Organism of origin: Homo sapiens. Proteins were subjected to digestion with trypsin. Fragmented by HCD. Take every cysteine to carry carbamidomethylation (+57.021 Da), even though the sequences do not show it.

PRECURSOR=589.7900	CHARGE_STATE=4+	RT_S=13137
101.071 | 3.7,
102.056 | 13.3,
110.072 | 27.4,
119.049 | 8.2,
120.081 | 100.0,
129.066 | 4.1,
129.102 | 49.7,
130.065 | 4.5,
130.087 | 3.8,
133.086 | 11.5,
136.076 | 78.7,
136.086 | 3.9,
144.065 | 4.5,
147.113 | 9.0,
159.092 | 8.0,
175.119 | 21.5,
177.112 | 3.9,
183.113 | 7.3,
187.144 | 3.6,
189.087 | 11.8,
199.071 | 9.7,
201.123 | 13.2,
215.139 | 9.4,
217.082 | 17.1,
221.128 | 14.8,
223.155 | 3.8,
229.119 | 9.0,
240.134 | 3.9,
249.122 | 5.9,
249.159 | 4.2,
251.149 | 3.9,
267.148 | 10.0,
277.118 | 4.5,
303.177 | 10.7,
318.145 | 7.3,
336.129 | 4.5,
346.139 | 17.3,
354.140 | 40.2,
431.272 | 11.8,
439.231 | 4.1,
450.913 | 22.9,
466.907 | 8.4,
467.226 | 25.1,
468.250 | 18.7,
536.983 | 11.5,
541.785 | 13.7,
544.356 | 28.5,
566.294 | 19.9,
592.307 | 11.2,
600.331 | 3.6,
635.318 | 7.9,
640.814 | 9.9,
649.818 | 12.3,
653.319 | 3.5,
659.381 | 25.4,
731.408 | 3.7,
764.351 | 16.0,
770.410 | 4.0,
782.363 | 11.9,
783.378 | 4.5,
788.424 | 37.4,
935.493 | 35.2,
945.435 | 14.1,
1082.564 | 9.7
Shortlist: {"SEHIVSEYIDTFFEDLKQR": "99%"}
Formula: C106H158N26O35; Precursor mass error: -3.1 ppm; Backbone bonds with an ion: 17 of 18; From protein: Triple functional domain protein (TRIO, O75962); Species: Homo sapiens; Observed mass: 2355.131 Da; Order taken from the database: S1-E2
Peak assignments: 101.071 imm Q, 102.056 imm E, 110.072 imm H, 120.081 imm F, 136.076 imm Y, 175.119 y1, 189.087 a2, 199.071 b2-H2O, 201.123 internal-ID-CO, 217.082 b2, 221.128 internal-TF-CO, 223.155 internal-HI-CO, 229.119 internal-ID, 249.122 internal-TF, 251.149 internal-HI, 277.118 internal-FE, 303.177 y2, 336.129 b3-H2O, 354.140 b3, 431.272 y3, 439.231 a4, 467.226 b4, 468.250 y7++, 541.785 y8++, 544.356 y4, 566.294 b5, 592.307 y9++, 635.318 b6-H2O, 640.814 y10-H2O++, 649.818 y10++, 653.319 b6, 659.381 y5, 764.351 b7-H2O, 770.410 y6-H2O, 782.363 b7, 788.424 y6, 935.493 y7, 945.435 b8, 1082.564 y8